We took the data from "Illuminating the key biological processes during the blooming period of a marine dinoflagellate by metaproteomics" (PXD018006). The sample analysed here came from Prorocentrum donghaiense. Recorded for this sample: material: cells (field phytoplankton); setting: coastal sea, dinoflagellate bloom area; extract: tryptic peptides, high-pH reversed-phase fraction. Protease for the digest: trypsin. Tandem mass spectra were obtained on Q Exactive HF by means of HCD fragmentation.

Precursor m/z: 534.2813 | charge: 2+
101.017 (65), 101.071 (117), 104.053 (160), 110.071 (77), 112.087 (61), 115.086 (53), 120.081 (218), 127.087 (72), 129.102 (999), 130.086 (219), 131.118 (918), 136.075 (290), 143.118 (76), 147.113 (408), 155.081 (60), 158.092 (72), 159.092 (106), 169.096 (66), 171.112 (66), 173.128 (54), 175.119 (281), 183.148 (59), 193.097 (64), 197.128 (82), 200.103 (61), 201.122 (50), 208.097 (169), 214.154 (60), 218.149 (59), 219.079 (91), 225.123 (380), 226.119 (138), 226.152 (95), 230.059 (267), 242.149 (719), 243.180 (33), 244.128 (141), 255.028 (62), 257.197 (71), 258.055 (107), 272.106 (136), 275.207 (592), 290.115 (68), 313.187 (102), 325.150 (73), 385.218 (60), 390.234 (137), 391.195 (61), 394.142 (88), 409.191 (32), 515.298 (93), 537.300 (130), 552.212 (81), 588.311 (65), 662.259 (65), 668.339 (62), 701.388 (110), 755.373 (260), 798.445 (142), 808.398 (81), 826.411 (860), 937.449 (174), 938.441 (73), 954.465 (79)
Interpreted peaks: {"147.113": "y1", "275.207": "y2", "390.234": "y3", "537.300": "y4", "668.339": "y5", "755.373": "y6", "826.411": "y7", "954.465": "y8", "242.149": "b2", "313.187": "b3", "129.102": "y1-H2O", "130.086": "y1-NH3", "257.197": "y2-H2O", "808.398": "y7-H2O", "937.449": "y8-NH3", "225.123": "b2-NH3", "214.154": "a2", "200.103": "int. QA", "219.079": "int. SM", "244.128": "int. DK", "272.106": "int. ASM-H2O", "290.115": "int. ASM", "391.195": "int. FDK", "394.142": "int. MFD", "101.071": "imm. Q", "104.053": "imm. M", "120.081": "imm. F"}
Leading candidate: LQASMFDKK
Estimated probability: 99%
Close rivals: none
Chemical formula: C47H78N12O14S
Calculated monoisotopic mass: 1066.5481 Da
Bonds covered: 8 of 8
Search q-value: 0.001
Source protein: ATP synthase F1 complex delta/epsilon subunit N-terminal domain-containing protein (PCOR1329_LOCUS62946, A0ABN9W2Q0)